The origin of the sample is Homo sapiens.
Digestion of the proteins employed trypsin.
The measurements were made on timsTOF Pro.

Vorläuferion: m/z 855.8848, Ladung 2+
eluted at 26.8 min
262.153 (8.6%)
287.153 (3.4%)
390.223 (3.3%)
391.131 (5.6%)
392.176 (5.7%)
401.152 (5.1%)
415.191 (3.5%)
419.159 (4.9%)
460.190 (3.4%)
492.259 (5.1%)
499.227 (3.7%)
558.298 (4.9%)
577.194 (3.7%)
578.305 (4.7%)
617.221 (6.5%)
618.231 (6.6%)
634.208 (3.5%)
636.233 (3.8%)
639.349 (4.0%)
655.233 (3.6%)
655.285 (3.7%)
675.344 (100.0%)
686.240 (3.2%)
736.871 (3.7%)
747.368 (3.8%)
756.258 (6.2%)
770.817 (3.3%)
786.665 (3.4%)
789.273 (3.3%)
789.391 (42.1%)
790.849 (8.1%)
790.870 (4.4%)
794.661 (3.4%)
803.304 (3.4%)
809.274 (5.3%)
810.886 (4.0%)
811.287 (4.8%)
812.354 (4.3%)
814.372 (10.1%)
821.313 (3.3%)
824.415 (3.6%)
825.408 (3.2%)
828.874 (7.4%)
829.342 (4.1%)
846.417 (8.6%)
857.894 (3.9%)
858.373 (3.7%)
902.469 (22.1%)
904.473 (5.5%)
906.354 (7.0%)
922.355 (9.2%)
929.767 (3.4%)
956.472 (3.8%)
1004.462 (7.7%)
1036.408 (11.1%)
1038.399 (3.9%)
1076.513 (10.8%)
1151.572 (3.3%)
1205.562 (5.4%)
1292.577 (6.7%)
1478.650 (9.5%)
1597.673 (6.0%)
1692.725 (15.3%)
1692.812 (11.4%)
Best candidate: MTGESEC[Propionamide]LNPSTQSR
Confidence in the match: secure, 99%
Runners-up: -
PTMs: propionamide on C7
Theoretical neutral mass: 1709.7349 Da
Precursor error: +11.8 ppm
Explained intensity: 51%
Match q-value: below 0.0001
From protein: STE20-like serine/threonine-protein kinase (SLK, Q9H2G2)
Position in protein: 1206-1220
Organism: Homo sapiens
Precursor neutral mass: 1709.755 Da
Residues whose order the peaks leave open: M1-T2, G3-E4, P10-Q13, S14-R15
Peak identities: 262.153 y2; 675.344 y6; 789.391 y7; 902.469 y8; 1076.513 y9; 1205.562 y10; 1292.577 y11; 1478.650 y13; 419.159 b4; 809.274 b7; 922.355 b8; 1036.408 b9; 401.152 b4-18; 617.221 b6-18; 391.131 int. SEC[Propionamide]